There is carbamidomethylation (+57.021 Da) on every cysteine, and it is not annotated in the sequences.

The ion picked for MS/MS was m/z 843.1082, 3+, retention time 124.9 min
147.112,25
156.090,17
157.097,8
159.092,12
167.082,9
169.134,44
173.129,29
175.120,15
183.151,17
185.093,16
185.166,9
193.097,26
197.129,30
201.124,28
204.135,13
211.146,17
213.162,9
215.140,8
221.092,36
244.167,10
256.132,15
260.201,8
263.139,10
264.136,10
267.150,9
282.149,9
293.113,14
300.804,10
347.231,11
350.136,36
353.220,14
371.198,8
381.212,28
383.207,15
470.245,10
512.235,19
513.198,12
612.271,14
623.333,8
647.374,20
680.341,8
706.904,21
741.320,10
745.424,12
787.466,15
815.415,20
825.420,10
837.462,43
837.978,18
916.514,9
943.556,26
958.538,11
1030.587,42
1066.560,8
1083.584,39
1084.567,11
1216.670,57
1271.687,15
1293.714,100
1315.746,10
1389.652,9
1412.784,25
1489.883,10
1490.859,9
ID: GYEYVLEPSPVPLPLDRPQETK, good
Modified residues: none | Formula: C116H179N27O36 | Monoisotopic mass: 2526.3006 Da | Explained intensity: 35% | From protein: RCC1 like (Rcc1l, A0ABK0M5M7) | Position in protein: 151-172
Interpreted peaks:
m/z 1293.714: y11
m/z 837.462: y15 2+
m/z 1083.584: y9
m/z 221.092: b2
m/z 350.136: b3
m/z 381.212: PSPV internal
m/z 193.097: a2
m/z 147.112: y1
m/z 647.374: y11 2+
m/z 612.271: b5
m/z 745.424: y13 2+
m/z 513.198: b4
m/z 958.538: y17 2+
m/z 1066.560: y9-NH3
m/z 371.198: y6-NH3 2+

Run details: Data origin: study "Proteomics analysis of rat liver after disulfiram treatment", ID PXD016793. Organism of origin: Rattus norvegicus. Experimental condition: strain: Sprague-Dawley; material: liver; treatment: none (standard diet alone); dose: 0 mg/kg body weight; medium: standard diet; time: 12 weeks. Digestion enzyme: trypsin. Spectra from Q Exactive, fragmentation method HCD.